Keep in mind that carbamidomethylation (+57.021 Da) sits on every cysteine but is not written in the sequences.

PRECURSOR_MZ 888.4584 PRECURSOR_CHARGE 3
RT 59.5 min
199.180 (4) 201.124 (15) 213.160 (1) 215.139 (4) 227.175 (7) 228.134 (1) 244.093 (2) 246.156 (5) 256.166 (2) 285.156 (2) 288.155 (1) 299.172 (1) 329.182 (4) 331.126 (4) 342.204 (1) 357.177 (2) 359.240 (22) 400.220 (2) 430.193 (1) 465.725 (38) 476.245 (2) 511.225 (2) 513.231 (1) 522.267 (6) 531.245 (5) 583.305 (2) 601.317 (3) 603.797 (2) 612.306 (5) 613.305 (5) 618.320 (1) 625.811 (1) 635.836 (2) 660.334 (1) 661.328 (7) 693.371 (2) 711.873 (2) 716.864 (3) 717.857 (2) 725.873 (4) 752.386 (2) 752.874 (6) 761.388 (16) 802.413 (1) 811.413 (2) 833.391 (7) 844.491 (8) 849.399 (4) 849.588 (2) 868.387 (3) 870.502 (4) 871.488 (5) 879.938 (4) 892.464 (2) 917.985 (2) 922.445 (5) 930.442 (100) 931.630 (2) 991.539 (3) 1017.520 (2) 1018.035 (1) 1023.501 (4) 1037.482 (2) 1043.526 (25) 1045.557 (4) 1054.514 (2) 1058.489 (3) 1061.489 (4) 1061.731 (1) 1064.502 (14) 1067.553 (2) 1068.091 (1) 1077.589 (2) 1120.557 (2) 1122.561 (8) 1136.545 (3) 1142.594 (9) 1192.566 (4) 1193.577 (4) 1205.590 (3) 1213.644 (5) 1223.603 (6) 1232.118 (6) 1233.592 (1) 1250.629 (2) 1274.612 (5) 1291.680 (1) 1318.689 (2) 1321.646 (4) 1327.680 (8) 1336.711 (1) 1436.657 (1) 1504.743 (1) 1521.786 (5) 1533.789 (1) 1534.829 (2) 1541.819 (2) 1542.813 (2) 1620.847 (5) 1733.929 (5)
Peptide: TVSNEVAQHGVTLNAVLPGYHATER
Assignment confidence: 99%
Modified residues: none
Chemical formula: C115H183N35O38
Precursor error: +2.6 ppm
Cleavages seen: 16 of 24
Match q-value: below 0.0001
Protein match: Oxidoreductase, short chain dehydrogenase/reductase family (MXAN_0915, Q1DDU7)
Residues: 165-189
Observed mass: 2662.353 Da
Stretches of unproven order: T1-V2, N4-E5, A7-Q8, H9-G10, G19-Y20, A22-R25
Peak labels: 930.442 -> y8, 465.725 -> y8++, 1043.526 -> y9, 761.388 -> b15++, 201.124 -> b2, 1142.594 -> y10, 1122.561 -> b11, 1327.680 -> y12, 833.391 -> y7, 522.267 -> y9++, 1232.118 -> y23++, 752.874 -> b15-NH3++, 1223.603 -> b12, 1733.929 -> b17, 613.305 -> y5, 1521.786 -> b15, 531.245 -> b5, 1620.847 -> b16, 612.306 -> b12++, 1213.644 -> y11, 329.182 -> TLN internal, 1023.501 -> b10, 331.126 -> SNE internal, 215.139 -> TL internal, 725.873 -> b14++, 716.864 -> b14-H2O++, 1205.590 -> b12-H2O, 476.245 -> y4, 1542.813 -> y14 13C, 752.386 -> b15-H2O++, 711.873 -> y13-H2O++, 285.156 -> NAV internal, 1318.689 -> b13-H2O, 1017.520 -> y19++, 244.093 -> NE internal, 917.985 -> y17++, 603.797 -> b12-NH3++, 400.220 -> TLNA internal, 1541.819 -> y14, 660.334 -> b13-NH3++, 299.172 -> VAQ internal, 513.231 -> b5-H2O, 802.413 -> b16-NH3++, 228.134 -> LN internal, 1336.711 -> b13, 430.193 -> VSNE internal, 1504.743 -> b15-NH3, 288.155 -> b3, 213.160 -> VL internal

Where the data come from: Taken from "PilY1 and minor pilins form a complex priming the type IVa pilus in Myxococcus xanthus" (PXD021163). The sample derives from Myxococcus xanthus DK 1622. The sample: strain: DK1622 derivative. The digesting enzyme was trypsin. Source instrument: Q Exactive.